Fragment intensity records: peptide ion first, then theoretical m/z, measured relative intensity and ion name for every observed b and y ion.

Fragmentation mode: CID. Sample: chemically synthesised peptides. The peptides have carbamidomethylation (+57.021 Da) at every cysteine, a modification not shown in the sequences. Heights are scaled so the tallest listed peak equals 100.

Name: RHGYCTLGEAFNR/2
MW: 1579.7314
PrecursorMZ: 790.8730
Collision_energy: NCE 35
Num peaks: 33
294.167 11 b2
347.169 6 y6 2+
351.189 6 b3
403.711 4 y7 2+
436.230 6 y3
444.711 4 b7 2+
454.235 8 y8 2+
473.222 8 b8 2+
507.267 91 y4
514.252 9 b4
534.251 4 y9 2+
537.743 9 b9 2+
573.261 15 b10 2+
615.782 6 y10 2+
636.310 8 y5
644.293 26 y11 2+
674.283 15 b5
693.331 19 y6
703.817 26 b12 2+
712.822 30 y12 2+
775.330 15 b6
806.416 8 y7
888.414 15 b7
907.463 6 y8
945.436 15 b8
1067.494 8 y9
1074.479 100 b9
1145.516 25 b10
1230.557 13 y10
1287.579 38 y11
1292.584 13 b11
1406.627 28 b12
1424.638 58 y12

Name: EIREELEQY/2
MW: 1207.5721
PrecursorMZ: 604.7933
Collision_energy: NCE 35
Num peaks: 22
182.081 10 y1
243.134 2 b2
264.642 1 b4 2+
310.140 11 y2
329.164 3 b5 2+
385.706 1 b6 2+
399.235 3 b3
439.182 6 y3
450.227 4 b7 2+
483.730 5 y7 2+
514.256 100 b8 2+
528.278 5 b4
540.272 5 y8 2+
552.266 8 y4
657.320 4 b5
681.309 1 y5
770.404 13 b6
810.352 3 y6
899.447 20 b7
966.453 2 y7
1027.505 20 b8
1079.537 2 y8

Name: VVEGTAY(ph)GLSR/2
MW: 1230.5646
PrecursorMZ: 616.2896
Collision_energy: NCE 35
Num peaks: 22
175.119 2 y1
199.144 17 b2
262.151 17 y2
328.187 15 b3
373.665 1 y6 2+
375.235 3 y3
385.208 5 b4
424.189 2 y7 2+
432.257 34 y4
486.256 12 b5
517.221 100 y9 2+
557.293 22 b6
566.755 11 y10 2+
675.286 41 y5
746.323 45 y6
800.323 15 b7
847.371 20 y7
857.344 2 b8
904.392 61 y8
970.428 19 b9
1033.435 48 y9
1057.460 13 b10

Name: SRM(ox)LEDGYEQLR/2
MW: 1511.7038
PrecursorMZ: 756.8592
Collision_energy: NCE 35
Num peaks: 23
244.140 3 b2
288.203 2 y2
416.262 10 y3
440.712 2 y7 2+
504.260 1 b4
505.233 1 y8 2+
545.304 3 y4
613.261 2 b10 2+
633.302 9 b5
635.293 2 y10 2+
669.803 2 b11 2+
708.367 3 y5
713.343 6 y11 2+
748.329 61 b6
765.389 100 y6
880.416 19 y7
968.414 3 b8
1009.458 5 y8
1097.457 9 b9
1122.543 6 y9
1225.515 2 b10
1269.578 5 y10
1338.599 5 b11

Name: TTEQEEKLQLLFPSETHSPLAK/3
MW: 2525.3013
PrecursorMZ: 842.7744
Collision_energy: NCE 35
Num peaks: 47
258.163 2 y5 2+
326.692 3 y6 2+
377.216 1 y7 2+
423.696 3 b7 2+
428.287 6 y4
441.738 1 y8 2+
460.204 3 b4
480.238 3 b8 2+
485.254 5 y9 2+
515.319 9 y5
533.780 38 y10 2+
544.267 8 b9 2+
589.246 7 b5
600.809 16 b10 2+
607.314 25 y11 2+
652.378 8 y6
657.351 12 b11 2+
663.856 5 y12 2+
718.289 13 b6
720.398 13 y13 2+
730.885 14 b12 2+
753.425 12 y7
779.412 16 b13 2+
784.428 4 y14 2+
846.384 1 b7
882.468 7 y8
887.449 3 b15 2+
905.017 5 y16 2+
937.973 3 b16 2+
959.468 7 b8
969.500 18 y9
1006.502 35 b17 2+
1034.060 4 y18 2+
1050.018 12 b18 2+
1066.553 100 y10
1087.527 10 b9
1098.089 6 y19 2+
1155.087 7 b20 2+
1162.610 7 y20 2+
1190.605 12 b21 2+
1200.611 12 b10
1213.134 5 y21 2+
1213.621 26 y11
1313.695 13 b11
1326.705 5 y12
1439.789 1 y13
1460.763 15 b12

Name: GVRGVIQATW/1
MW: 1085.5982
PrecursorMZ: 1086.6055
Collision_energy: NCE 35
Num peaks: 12
313.198 11 b3
370.220 6 b4
469.288 22 b5
505.241 11 y4
582.372 22 b6
618.325 11 y5
710.431 44 b7
774.414 6 y7
781.468 39 b8
882.516 100 b9
930.516 33 y8
1029.584 6 y9

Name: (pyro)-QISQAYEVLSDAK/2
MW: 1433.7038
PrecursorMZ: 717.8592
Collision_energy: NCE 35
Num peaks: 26
218.150 9 y2
225.123 2 b2
312.155 5 b3
316.684 1 y6 2+
333.177 22 y3
381.206 2 y7 2+
420.209 94 y4
440.214 27 b4
498.256 6 y9 2+
511.251 100 b5
533.293 84 y5
562.285 26 y10 2+
605.801 59 y11 2+
632.361 61 y6
662.343 4 y12 2+
674.314 67 b6
761.404 90 y7
803.357 46 b7
902.425 84 b8
924.467 98 y8
995.504 55 y9
1015.509 87 b9
1102.542 23 b10
1123.563 2 y10
1217.568 4 b11
1288.606 15 b12

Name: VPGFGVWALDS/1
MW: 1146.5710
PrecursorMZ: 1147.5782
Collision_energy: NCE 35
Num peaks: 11
458.240 12 b5
557.308 15 b6
591.277 5 y5
743.388 23 b7
747.367 1 y7
814.425 30 b8
894.436 2 y8
927.509 61 b9
951.457 11 y9
1042.536 100 b10
1048.510 26 y10

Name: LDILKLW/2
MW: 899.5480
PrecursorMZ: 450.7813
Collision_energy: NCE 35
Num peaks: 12
205.097 8 y1
229.118 53 b2
318.181 12 y2
336.726 13 y5 2+
342.202 20 b3
446.276 9 y3
455.286 1 b4
559.360 57 y4
583.381 3 b5
672.444 100 y5
696.465 11 b6
787.471 13 y6

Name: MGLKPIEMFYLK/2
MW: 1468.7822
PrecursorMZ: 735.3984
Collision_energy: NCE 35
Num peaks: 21
260.197 2 y2
302.153 5 b3
423.260 3 y3
430.248 3 b4
520.778 1 y8 2+
524.272 2 b9 2+
570.329 2 y4
584.825 11 y9 2+
640.385 2 b6
641.367 3 y10 2+
669.878 4 y11 2+
701.369 7 y5
769.428 4 b7
830.412 3 y6
900.468 3 b8
943.496 2 y7
1040.548 100 y8
1047.537 8 b9
1168.643 3 y9
1210.600 8 b10
1323.684 7 b11

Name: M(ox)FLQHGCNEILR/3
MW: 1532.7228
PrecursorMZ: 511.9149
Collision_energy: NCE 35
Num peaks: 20
175.119 5 y1
288.203 11 y2
295.111 8 b2
322.690 5 y5 2+
337.160 3 b5 2+
365.671 3 b6 2+
401.287 14 y3
402.705 8 y6 2+
408.195 11 b3
431.216 11 y7 2+
445.686 8 b7 2+
499.745 65 y8 2+
502.707 100 b8 2+
530.330 5 y4
563.775 32 y9 2+
567.229 5 b9 2+
620.317 54 y10 2+
644.373 16 y5
693.851 22 y11 2+
861.425 5 y7

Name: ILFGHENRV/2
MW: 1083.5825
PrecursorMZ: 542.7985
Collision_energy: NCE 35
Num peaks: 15
227.175 11 b2
327.670 19 y5 2+
356.180 8 y6 2+
374.244 2 b3
388.230 12 y3
429.714 100 y7 2+
431.265 3 b4
484.259 24 b8 2+
486.257 27 y8 2+
517.273 14 y4
568.324 4 b5
654.332 12 y5
697.367 7 b6
711.353 24 y6
858.422 36 y7

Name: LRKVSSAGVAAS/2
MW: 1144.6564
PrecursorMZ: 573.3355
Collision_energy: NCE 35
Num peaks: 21
248.124 1 y3
270.192 3 b2
371.732 6 b7 2+
398.287 5 b3
400.243 3 b8 2+
404.214 2 y5
438.743 2 y10 2+
449.777 23 b9 2+
475.251 1 y6
485.296 53 b10 2+
497.356 13 b4
516.793 2 y11 2+
520.814 100 b11 2+
584.388 3 b5
649.315 3 y8
671.420 2 b6
742.457 17 b7
799.478 5 b8
876.479 3 y10
898.547 20 b9
969.584 5 b10

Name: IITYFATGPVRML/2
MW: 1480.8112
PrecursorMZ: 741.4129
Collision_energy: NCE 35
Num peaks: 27
227.175 2 b2
263.142 3 y2
328.223 1 b3
419.243 9 y3
422.739 2 y8 2+
491.286 1 b4
496.273 3 y9 2+
518.312 2 y4
577.805 3 y10 2+
610.345 57 b11 2+
615.365 17 y5
628.329 29 y11 2+
638.355 10 b5
672.386 30 y6
675.866 100 b12 2+
684.871 39 y12 2+
709.392 20 b6
773.434 16 y7
810.440 5 b7
844.471 12 y8
867.461 6 b8
964.514 5 b9
991.539 7 y9
1063.582 8 b10
1154.603 4 y10
1219.683 10 b11
1255.650 6 y11